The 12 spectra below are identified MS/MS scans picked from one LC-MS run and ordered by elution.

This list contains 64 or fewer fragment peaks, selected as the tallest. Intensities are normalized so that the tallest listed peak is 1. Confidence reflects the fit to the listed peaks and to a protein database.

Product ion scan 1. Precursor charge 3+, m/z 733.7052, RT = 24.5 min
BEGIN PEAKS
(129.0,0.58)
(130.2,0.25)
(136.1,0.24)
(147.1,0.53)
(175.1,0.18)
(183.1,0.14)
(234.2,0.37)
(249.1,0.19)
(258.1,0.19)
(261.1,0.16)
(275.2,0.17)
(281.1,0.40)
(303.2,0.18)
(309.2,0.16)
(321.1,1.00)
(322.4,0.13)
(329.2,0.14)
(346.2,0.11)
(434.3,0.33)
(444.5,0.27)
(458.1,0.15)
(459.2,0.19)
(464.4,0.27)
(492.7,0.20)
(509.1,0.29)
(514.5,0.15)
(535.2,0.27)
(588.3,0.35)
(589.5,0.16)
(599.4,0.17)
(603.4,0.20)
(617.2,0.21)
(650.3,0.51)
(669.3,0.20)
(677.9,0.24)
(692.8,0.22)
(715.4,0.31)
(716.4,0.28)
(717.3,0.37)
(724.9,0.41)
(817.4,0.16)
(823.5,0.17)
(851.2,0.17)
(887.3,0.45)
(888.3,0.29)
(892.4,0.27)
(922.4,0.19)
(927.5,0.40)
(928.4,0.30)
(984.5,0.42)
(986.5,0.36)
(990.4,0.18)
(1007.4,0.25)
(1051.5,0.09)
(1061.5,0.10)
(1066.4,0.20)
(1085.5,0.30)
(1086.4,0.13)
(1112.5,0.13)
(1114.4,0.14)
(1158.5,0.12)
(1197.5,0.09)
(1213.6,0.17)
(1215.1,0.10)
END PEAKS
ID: KSPM[Oxidation]VEQAVQTGPLENQAQK, firm, 99%
Elemental formula: C92H155N27O33S
Bond coverage: 10 of 19
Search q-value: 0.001
Order taken from the database: K1-A8, P13-L14, N16-Q17
Matched peaks: 129.0 = y1-H2O | 147.1 = y1 | 887.3 = b8 | 984.5 = y9 | 927.5 = y8 | 717.3 = y6 | 986.5 = b9 | 588.3 = y5 | 1085.5 = y10 | 928.4 = y8 isotope | 888.3 = b8 isotope | 464.4 = y8(2+) | 492.7 = y9(2+) | 258.1 = y2-NH3 | 599.4 = b11-H2O(2+) | 275.2 = y2 | 1213.6 = y11 | 589.5 = y5 isotope | 329.2 = y3-NH3 | 1114.4 = b10 | 1086.4 = y10 isotope | 346.2 = y3

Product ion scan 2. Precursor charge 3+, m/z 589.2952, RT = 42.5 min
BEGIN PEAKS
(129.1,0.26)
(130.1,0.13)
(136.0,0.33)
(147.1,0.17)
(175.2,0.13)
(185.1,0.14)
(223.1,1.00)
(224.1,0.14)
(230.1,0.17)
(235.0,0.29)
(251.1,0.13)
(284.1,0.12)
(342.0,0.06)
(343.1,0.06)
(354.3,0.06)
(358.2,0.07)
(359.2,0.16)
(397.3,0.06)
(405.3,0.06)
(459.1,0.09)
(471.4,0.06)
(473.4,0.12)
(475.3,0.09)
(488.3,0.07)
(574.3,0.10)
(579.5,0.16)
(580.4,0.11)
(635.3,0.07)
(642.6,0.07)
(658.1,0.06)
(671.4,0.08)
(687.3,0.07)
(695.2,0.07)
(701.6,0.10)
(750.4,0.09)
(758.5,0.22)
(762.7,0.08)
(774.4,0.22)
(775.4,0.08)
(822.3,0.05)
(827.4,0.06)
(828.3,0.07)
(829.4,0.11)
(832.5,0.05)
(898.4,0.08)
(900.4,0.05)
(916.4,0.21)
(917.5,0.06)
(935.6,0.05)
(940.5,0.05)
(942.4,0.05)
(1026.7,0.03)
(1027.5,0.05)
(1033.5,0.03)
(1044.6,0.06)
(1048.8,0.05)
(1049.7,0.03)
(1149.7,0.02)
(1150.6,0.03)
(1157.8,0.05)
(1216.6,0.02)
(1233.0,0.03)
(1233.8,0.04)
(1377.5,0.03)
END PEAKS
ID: SYNDELQYLDKIHK, firm, 99%
Elemental formula: C79H120N20O26
Bond coverage: 8 of 13
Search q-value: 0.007
Protein match: RNA-splicing ligase RtcB homolog (rtcb.S, A0A1L8GQR4)
Order taken from the database: S1-Y2, D4-E5, Y8-K11
Matched peaks: 223.1 = a2 | 136.0 = immonium Y | 129.1 = y1-H2O | 758.5 = y12(2+) | 916.4 = y7 | 147.1 = y1 | 579.5 = y9(2+) | 251.1 = b2 | 284.1 = y2 | 701.6 = y11(2+) | 459.1 = y7(2+) | 898.4 = y7-H2O | 397.3 = y3 | 917.5 = y7 isotope | 1044.6 = y8 | 1027.5 = y8-NH3 | 1157.8 = y9

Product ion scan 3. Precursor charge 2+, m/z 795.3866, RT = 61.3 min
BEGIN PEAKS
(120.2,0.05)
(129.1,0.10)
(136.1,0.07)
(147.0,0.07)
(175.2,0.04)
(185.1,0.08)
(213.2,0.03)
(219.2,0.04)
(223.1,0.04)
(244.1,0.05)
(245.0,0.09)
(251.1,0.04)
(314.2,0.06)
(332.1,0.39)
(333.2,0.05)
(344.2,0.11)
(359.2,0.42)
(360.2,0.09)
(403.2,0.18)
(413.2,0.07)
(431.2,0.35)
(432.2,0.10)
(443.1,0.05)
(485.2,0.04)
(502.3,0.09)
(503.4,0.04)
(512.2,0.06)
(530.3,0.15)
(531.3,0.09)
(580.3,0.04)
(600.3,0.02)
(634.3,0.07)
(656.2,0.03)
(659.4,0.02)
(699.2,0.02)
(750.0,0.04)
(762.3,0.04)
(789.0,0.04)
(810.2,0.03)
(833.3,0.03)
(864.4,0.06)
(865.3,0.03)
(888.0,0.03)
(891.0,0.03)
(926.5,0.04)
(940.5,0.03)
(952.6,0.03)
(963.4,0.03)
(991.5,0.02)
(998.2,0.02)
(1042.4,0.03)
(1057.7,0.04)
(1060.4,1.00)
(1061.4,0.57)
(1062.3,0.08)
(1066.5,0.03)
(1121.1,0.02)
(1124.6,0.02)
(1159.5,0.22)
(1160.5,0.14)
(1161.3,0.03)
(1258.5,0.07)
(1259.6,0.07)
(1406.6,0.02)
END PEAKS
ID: SPFVVPVTEGCDPSR, firm, 99%
Elemental formula: C69H108N18O23S
Bond coverage: 9 of 14
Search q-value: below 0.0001
Order taken from the database: S1-P2, T8-E9, G10-D12, P13-S14
Matched peaks: 1060.4 = y10 | 1061.4 = y10 isotope | 359.2 = y3 | 332.1 = b3 | 431.2 = b4 | 1159.5 = y11 | 403.2 = a4 | 530.3 = b5 | 1160.5 = y11 isotope | 432.2 = b4 isotope | 502.3 = a5 | 245.0 = y2-NH3 | 360.2 = y3 isotope | 185.1 = b2 | 1258.5 = y12 | 634.3 = y6 | 1259.6 = y12 isotope | 413.2 = b4-H2O | 864.4 = y8 | 512.2 = b5-H2O | 314.2 = b3-H2O | 120.2 = immonium F | 244.1 = y2-H2O | 175.2 = y1 | 580.3 = y11(2+) | 963.4 = y9 | 1042.4 = y10-H2O | 865.3 = y8 isotope

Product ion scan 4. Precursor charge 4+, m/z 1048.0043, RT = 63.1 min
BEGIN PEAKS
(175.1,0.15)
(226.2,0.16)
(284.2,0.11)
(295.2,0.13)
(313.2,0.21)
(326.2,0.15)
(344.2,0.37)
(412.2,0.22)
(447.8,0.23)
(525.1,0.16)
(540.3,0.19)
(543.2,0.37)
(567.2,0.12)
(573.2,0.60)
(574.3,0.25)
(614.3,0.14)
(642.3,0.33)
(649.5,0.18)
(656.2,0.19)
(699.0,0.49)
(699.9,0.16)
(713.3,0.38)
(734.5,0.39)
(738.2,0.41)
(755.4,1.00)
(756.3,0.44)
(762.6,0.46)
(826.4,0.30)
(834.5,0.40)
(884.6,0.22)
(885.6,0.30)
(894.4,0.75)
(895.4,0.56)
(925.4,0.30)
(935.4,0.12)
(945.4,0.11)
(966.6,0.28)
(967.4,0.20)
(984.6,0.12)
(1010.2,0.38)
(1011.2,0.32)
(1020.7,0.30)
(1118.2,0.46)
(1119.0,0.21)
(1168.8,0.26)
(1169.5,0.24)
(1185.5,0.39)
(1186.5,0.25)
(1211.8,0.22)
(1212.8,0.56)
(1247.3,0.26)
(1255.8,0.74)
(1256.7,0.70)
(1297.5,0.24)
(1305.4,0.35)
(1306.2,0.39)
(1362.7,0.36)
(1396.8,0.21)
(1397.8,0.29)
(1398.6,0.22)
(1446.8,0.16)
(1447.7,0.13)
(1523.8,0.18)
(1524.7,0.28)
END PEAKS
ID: QSQPSQVPDTTQVALVSSTSESYTGSPQIYQPSHPTEAR, firm, 98%
Elemental formula: C178H278N50O67
Bond coverage: 18 of 38
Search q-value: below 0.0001
Protein match: Uncharacterized protein LOC100653491 (caprin1.L, B7ZQZ7)
Order taken from the database: Q1-Q3, P4-Q6, P8-T11, A14-L15, S20-E21, Y23-T24, G25-S26, P27-I29, Y30-Q31, P32-H34, P35-A38
Matched peaks: 755.4 = b7 | 894.4 = y8 | 1255.8 = y23(2+) | 573.2 = y5 | 699.0 = b13(2+) | 762.6 = y13(2+) | 1118.2 = y20(2+) | 756.3 = b7 isotope | 834.5 = y15(2+) | 1185.5 = y10 | 1010.2 = y18(2+) | 344.2 = b3 | 1305.4 = y24(2+) | 966.6 = y17(2+) | 1168.8 = y21(2+) | 1186.5 = y10 isotope | 574.3 = y5 isotope | 1169.5 = b11 | 1297.5 = b12 | 447.8 = y8(2+) | 656.2 = b6 | 1523.8 = y13 | 1446.8 = y27(2+) | 175.1 = y1 | 326.2 = b3-H2O

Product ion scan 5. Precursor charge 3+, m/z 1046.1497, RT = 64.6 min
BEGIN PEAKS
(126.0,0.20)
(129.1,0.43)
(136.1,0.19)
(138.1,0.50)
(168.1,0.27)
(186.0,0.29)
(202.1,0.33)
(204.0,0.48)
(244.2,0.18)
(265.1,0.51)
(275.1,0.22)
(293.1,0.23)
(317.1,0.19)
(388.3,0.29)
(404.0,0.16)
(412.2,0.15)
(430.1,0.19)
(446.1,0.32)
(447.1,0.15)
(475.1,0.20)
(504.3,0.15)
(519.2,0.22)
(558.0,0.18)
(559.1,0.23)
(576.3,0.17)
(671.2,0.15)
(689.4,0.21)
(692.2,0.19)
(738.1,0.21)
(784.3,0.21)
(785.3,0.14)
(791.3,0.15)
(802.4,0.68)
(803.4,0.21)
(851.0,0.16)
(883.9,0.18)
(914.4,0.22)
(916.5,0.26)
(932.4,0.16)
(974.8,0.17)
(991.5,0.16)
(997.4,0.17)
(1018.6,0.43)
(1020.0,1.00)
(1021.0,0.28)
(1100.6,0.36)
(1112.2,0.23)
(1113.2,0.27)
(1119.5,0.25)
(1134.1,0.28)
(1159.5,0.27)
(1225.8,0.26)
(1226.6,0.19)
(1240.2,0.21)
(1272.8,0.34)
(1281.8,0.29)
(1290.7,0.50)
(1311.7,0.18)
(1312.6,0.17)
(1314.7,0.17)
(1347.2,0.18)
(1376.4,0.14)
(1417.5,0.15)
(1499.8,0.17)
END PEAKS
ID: NSDEIQNIVEETKLSDSDTSEPSVAEDGK, good, 90%
Elemental formula: C127H206N34O58
Bond coverage: 12 of 28
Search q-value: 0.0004
Order taken from the database: N1-S2, N7-I8, V9-S15, D16-D18, S20-E21, P22-V24, A25-D27, G28-K29
Matched peaks: 802.4 = y8 | 204.0 = y2 | 129.1 = y1-H2O | 1018.6 = y10 | 202.1 = b2 | 446.1 = b4 | 186.0 = y2-H2O | 1225.8 = y23(2+) | 1119.5 = y11 | 1112.2 = y21(2+) | 559.1 = b5 | 519.2 = y5 | 914.4 = b8 | 803.4 = y8 isotope | 784.3 = b7-NH3 or y8-H2O | 430.1 = y4-H2O | 317.1 = b3 | 851.0 = b15(2+)

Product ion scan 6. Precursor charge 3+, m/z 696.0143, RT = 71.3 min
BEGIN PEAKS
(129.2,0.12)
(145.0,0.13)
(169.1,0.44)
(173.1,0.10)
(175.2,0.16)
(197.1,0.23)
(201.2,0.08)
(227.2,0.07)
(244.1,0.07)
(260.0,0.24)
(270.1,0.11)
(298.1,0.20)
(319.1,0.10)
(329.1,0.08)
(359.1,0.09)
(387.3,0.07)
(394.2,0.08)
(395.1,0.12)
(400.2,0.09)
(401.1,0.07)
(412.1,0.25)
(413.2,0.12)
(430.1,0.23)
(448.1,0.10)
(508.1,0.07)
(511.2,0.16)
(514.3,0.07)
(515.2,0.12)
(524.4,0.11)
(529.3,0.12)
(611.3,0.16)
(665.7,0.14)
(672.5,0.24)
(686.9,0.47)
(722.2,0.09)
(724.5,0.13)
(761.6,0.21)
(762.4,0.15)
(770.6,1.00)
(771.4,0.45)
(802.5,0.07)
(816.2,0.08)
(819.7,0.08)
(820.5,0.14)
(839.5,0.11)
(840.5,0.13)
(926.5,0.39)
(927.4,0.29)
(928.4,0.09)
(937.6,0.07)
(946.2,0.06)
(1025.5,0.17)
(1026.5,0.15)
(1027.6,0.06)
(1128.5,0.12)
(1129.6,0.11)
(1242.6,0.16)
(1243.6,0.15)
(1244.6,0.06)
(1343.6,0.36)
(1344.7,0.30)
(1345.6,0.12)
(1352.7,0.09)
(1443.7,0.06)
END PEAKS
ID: SGDSTVPVTNCVSDISHLVR, firm, 99%
Elemental formula: C86H144N26O32S
Bond coverage: 16 of 19
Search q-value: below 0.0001
Order taken from the database: S1-G2, S4-T5, L18-V19
Matched peaks: 770.6 = y14(2+) | 926.5 = y8 | 1343.6 = y12 | 1344.7 = y12 isotope | 927.4 = y8 isotope | 672.5 = y12(2+) | 260.0 = b3 | 430.1 = b5-H2O | 1025.5 = y9 | 1242.6 = y11 | 611.3 = y5 | 175.2 = y1 | 1243.6 = y11 isotope | 724.5 = y6 | 145.0 = b2 | 529.3 = b6-H2O | 1128.5 = y10 | 524.4 = y4 | 839.5 = y7 | 1129.6 = y10 isotope | 319.1 = a4 | 448.1 = b5 | 722.2 = y13(2+) | 329.1 = b4-H2O | 514.3 = y14(3+) | 387.3 = y3

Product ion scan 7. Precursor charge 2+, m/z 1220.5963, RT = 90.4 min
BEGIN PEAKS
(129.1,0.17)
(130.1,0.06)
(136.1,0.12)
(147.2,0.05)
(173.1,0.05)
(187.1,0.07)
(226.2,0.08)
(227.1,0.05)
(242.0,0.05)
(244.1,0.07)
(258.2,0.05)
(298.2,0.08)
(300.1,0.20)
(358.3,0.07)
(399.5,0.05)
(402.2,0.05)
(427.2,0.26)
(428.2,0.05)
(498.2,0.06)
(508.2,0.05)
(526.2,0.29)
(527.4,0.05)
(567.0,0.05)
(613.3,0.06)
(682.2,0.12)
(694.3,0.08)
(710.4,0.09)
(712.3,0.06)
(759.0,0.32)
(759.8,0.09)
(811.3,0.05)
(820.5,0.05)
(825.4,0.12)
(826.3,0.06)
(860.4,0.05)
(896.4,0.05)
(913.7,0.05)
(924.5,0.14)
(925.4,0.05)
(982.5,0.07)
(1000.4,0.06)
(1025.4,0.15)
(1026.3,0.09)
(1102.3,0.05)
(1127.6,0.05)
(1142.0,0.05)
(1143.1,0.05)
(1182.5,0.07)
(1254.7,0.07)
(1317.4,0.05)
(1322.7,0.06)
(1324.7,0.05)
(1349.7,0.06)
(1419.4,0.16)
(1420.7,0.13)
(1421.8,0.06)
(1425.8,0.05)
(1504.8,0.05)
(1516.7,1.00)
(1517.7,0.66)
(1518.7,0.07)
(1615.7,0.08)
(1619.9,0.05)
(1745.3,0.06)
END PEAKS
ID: GEIVPAEEVPPPTVPMDYSWAR, firm, 99%
Elemental formula: C111H166N26O34S
Bond coverage: 8 of 21
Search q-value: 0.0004
Order taken from the database: G1-E2, V4-E8, P12-V14, P15-D17, Y18-R22
Matched peaks: 1516.7 = y13 | 1517.7 = y13 isotope | 759.0 = y13(2+) | 300.1 = b3 | 1025.4 = y8 | 924.5 = b9 | 825.4 = b8 | 682.2 = y5 | 136.1 = immonium Y | 1026.3 = y8 isotope | 710.4 = y12(2+) | 1615.7 = y14 | 187.1 = b2 | 826.3 = b8 isotope | 1322.7 = y11 | 925.4 = b9 isotope | 1127.6 = y20(2+) | 896.4 = a9

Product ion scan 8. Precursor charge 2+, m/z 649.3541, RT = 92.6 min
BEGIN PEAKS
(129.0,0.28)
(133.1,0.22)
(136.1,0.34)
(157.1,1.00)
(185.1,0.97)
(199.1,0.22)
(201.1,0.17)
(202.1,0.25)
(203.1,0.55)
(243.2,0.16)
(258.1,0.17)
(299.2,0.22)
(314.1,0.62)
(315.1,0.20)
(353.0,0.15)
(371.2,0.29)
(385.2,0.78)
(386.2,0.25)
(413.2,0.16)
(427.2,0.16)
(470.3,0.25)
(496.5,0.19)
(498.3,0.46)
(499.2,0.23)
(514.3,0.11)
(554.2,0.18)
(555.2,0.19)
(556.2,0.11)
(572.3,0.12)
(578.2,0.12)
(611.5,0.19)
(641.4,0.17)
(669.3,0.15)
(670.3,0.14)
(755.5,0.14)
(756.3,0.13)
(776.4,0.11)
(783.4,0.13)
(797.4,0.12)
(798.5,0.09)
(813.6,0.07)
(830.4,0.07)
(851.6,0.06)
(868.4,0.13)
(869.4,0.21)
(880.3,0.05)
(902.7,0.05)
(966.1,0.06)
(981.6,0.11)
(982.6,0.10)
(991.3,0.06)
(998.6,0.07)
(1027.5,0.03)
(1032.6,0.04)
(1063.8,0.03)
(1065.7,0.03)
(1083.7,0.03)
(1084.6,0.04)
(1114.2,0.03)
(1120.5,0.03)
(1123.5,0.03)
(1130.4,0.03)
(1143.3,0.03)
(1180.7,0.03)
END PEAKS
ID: AIEALIEQLNSP, firm, 99%
Elemental formula: C57H96N14O20
Bond coverage: 8 of 11
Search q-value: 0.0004
Order taken from the database: A1-I2, E7-Q8, S11-P12
Matched peaks: 157.1 = a2 | 185.1 = b2 | 385.2 = b4 | 314.1 = b3 | 203.1 = y2 | 498.3 = b5 | 470.3 = a5 | 386.2 = b4 isotope | 299.2 = y3-H2O | 611.5 = b6 | 413.2 = y4-NH3 | 669.3 = y6-H2O | 783.4 = y7-NH3 | 868.4 = b8 | 981.6 = b9 | 851.6 = b8-NH3

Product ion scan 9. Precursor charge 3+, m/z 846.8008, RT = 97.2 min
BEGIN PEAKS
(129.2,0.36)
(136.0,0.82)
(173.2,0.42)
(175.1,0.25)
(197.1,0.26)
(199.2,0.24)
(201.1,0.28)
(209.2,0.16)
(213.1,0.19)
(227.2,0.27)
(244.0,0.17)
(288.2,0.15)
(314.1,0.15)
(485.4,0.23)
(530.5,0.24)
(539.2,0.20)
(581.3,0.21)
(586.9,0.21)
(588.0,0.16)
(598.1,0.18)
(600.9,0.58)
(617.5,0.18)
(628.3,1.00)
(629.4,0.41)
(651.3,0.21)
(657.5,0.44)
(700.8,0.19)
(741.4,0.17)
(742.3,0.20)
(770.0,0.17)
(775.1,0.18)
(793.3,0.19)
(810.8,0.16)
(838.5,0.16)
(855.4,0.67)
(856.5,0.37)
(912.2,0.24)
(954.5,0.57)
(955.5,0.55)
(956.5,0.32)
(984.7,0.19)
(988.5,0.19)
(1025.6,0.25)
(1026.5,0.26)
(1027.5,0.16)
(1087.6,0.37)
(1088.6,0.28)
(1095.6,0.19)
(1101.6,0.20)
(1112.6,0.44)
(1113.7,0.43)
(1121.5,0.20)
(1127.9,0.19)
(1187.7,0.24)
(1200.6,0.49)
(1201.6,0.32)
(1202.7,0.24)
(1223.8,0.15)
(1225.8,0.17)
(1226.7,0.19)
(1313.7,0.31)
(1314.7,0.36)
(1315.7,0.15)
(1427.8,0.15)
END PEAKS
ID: VDTNSRLDSVLLLSAVNLPGGELR, firm, 99%
Elemental formula: C109H188N32O37
Bond coverage: 13 of 23
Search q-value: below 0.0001
Order taken from the database: V1-S9, P19-G21
Matched peaks: 628.3 = y6 | 855.4 = y8 | 600.9 = b11(2+) | 954.5 = y9 | 1200.6 = b11 | 1112.6 = y11 | 657.5 = b12(2+) | 629.4 = y6 isotope | 1087.6 = b10 | 856.5 = y8 isotope | 1201.6 = b11 isotope | 1313.7 = b12 | 1088.6 = b10 isotope | 197.1 = b2-H2O | 1025.6 = y10 | 175.1 = y1 | 1095.6 = y11-NH3 | 988.5 = b9 | 793.3 = b15(2+) | 741.4 = y7 | 1225.8 = y12 | 209.2 = y3(2+) | 838.5 = y8-NH3 | 288.2 = y2

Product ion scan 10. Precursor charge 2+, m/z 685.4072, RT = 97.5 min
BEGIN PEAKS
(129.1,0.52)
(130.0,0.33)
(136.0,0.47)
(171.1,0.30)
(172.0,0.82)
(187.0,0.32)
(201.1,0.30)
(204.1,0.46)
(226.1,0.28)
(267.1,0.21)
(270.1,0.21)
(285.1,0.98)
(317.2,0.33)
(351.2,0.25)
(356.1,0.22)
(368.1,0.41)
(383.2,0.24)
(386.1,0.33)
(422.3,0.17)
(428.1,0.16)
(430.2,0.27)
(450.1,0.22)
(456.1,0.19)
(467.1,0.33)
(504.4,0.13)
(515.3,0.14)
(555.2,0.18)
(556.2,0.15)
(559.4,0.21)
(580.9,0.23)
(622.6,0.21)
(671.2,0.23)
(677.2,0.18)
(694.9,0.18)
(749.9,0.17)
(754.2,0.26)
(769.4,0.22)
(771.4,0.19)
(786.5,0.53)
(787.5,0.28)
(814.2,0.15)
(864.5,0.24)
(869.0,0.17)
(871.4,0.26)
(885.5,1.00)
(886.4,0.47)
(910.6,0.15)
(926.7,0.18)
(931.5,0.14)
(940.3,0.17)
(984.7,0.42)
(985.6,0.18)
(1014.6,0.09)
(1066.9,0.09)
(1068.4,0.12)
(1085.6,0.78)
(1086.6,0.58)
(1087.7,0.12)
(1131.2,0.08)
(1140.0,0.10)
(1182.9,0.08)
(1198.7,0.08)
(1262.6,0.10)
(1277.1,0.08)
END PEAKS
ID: NGLTVVVQELLGK, firm, 99%
Elemental formula: C61H108N16O19
Bond coverage: 9 of 12
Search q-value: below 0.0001
Order taken from the database: N1-G2, V7-Q8, G12-K13
Matched peaks: 885.5 = y8 | 285.1 = b3 | 172.0 = b2 | 1085.6 = y10 | 1086.6 = y10 isotope | 786.5 = y7 | 129.1 = y1-H2O | 886.4 = y8 isotope | 204.1 = y2 | 984.7 = y9 | 368.1 = b4-H2O | 317.2 = y3 | 386.1 = b4 | 187.0 = y2-NH3 | 787.5 = y7 isotope | 430.2 = y4 | 769.4 = y7-NH3 | 559.4 = y5 | 267.1 = b3-H2O | 985.6 = y9 isotope | 1198.7 = y11

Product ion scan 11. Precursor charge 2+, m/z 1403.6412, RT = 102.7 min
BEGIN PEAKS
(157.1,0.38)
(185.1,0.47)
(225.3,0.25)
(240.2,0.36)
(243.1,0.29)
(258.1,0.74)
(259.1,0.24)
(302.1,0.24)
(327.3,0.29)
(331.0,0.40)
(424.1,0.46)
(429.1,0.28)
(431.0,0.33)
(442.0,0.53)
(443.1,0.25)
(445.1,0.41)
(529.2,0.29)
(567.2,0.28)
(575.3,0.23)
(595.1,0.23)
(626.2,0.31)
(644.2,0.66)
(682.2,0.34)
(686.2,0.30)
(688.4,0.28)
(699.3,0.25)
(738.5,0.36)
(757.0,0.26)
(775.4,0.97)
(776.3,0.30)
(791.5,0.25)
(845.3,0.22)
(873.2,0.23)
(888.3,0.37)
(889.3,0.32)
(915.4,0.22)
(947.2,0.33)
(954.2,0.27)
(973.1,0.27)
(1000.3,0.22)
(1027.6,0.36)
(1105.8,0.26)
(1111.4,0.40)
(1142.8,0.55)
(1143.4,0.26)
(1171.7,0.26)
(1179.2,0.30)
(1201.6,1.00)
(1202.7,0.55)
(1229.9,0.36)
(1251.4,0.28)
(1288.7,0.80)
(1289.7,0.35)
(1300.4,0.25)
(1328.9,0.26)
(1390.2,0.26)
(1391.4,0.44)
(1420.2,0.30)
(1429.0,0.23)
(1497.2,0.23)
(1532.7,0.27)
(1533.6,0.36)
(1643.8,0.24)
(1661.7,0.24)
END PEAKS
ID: AIEQSDMLQEEDESPRSVLEEMGLA, good, 90%
Elemental formula: C115H188N30O47S2
Bond coverage: 10 of 24
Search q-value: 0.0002
Order taken from the database: A1-I2, E3-Q4, Q9-E10, D12-E13, P15-A25
Matched peaks: 1201.6 = y11 | 775.4 = b7 | 1288.7 = y12 | 644.2 = b6 | 1202.7 = y11 isotope | 442.0 = b4 | 185.1 = b2 | 424.1 = b4-H2O | 157.1 = a2 | 888.3 = b8 | 1289.7 = y12 isotope | 626.2 = b6-H2O | 776.3 = b7 isotope | 529.2 = b5 | 243.1 = y3-NH3 | 1532.7 = y14 | 1661.7 = y15 | 1643.8 = y15-H2O

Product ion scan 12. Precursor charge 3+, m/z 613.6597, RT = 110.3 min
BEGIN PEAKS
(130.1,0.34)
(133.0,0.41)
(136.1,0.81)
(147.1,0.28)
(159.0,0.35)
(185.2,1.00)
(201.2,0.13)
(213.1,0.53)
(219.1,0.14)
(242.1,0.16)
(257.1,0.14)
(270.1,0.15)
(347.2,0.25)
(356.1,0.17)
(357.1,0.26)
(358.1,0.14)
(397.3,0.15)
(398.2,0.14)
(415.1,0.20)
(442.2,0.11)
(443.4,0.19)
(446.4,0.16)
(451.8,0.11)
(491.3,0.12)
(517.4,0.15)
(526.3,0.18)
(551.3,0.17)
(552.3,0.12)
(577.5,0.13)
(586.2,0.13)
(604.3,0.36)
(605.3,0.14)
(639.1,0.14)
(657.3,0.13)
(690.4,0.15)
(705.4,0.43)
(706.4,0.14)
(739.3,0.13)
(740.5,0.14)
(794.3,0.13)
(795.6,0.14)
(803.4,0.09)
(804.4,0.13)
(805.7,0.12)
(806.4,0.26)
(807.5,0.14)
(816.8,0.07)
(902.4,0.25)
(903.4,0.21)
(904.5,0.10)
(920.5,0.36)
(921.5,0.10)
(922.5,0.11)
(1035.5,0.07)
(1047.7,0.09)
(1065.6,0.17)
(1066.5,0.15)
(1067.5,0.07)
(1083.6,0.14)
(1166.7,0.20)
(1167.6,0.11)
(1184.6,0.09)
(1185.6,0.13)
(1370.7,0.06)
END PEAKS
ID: IVAGGAWTYNTTSAVTVK, firm, 99%
Elemental formula: C83H131N21O26
Bond coverage: 11 of 17
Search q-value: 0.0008
Order taken from the database: I1-V2, A3-A6, S13-A14, T16-V17
Matched peaks: 185.2 = a2 | 136.1 = immonium Y | 213.1 = b2 | 705.4 = y7 | 920.5 = y9 | 604.3 = y6 | 159.0 = immonium W | 130.1 = y1-NH3 | 147.1 = y1 | 806.4 = y8 | 347.2 = y3 | 446.4 = y4 | 517.4 = y5 or b10(2+) | 1083.6 = y10 | 706.4 = y7 isotope | 605.3 = y6 isotope | 807.5 = y8 isotope | 921.5 = y9 isotope | 1184.6 = y11 | 1370.7 = y12

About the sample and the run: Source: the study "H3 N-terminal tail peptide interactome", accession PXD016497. In terms of species, the sample is from Xenopus laevis. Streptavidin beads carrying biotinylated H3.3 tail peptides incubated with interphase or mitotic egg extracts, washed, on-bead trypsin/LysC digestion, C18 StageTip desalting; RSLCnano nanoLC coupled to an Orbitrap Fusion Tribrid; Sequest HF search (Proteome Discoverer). Conditions of this sample: material: egg extract; extract: biotinylated H3.3 N-terminal tail peptide pull-down, streptavidin beads. Digestion protease: trypsin. Fragmented using HCD. Expect fragment mass errors of up to 0.5 m/z.